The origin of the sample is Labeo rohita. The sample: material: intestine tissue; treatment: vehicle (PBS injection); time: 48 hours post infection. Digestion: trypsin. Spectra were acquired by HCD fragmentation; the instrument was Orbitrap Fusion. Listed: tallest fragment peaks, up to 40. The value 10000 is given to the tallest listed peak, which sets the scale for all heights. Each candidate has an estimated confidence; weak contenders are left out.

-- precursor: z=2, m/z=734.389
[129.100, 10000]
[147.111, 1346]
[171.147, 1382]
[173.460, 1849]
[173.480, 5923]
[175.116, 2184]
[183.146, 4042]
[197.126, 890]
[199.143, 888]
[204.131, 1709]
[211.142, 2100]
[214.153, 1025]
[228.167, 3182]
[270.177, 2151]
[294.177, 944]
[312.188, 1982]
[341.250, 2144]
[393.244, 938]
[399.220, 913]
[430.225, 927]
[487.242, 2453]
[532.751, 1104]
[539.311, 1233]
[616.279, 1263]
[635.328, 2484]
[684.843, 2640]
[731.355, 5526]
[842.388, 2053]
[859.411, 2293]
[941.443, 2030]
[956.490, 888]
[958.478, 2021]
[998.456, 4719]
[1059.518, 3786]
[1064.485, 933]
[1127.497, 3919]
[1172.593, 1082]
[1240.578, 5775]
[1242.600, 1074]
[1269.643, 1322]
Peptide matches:
* VKIEGPDIEGPEGK, 99%
Formula: C64H106N16O23
Calculated monoisotopic mass: 1466.7617 Da
Share of listed intensity explained: 46%
Bonds covered: 10 of 13
Observed mass: 1466.763 Da
Residues the ladder does not order: P6-I8, P11-E12
Fragment annotation: 129.100 [y1-H2O], 1240.578 [y12], 998.456 [y10], 1127.497 [y11], 228.167 [b2], 684.843 [y13++], 487.242 [y5], 341.250 [b3], 211.142 [b2-NH3], 941.443 [y9], 204.131 [y2], 147.111 [y1], 616.279 [y6], 430.225 [y4]